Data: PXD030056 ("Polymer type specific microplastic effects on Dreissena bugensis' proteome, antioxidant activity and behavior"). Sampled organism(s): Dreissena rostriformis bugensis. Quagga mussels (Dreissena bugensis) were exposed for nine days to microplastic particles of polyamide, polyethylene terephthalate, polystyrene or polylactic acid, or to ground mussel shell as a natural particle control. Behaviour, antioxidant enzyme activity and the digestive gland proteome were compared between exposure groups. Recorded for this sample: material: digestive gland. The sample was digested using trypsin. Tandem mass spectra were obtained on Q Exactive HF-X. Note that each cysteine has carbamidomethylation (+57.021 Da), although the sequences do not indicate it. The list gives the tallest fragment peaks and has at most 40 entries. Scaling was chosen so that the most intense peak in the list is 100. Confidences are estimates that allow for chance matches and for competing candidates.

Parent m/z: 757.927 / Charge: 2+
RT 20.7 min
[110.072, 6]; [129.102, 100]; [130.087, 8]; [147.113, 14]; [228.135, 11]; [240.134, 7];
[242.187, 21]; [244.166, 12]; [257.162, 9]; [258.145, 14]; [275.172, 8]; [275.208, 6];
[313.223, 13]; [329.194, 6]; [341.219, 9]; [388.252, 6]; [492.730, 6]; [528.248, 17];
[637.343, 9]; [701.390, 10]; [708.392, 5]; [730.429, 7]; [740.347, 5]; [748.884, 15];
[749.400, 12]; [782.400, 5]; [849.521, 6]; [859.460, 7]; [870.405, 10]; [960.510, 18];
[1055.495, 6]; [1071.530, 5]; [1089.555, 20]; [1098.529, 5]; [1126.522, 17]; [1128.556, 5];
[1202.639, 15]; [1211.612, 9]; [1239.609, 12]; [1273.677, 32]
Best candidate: LKALETENNNLKK (near certain, 99%)
Formula: C65H115N19O22; Monoisotopic mass: 1513.8464 Da; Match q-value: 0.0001; Neutral mass: 1513.839 Da; Residues whose order the peaks leave open: N8-L11
Fragment annotation: 129.102 (y1-H2O); 130.087 (y1-NH3); 147.113 (y1); 242.187 (b2); 275.208 (y2); 313.223 (b3); 637.343 (y11++); 701.390 (y12++); 730.429 (y6); 859.460 (y7); 960.510 (y8); 1089.555 (y9); 1202.639 (y10); 1273.677 (y11)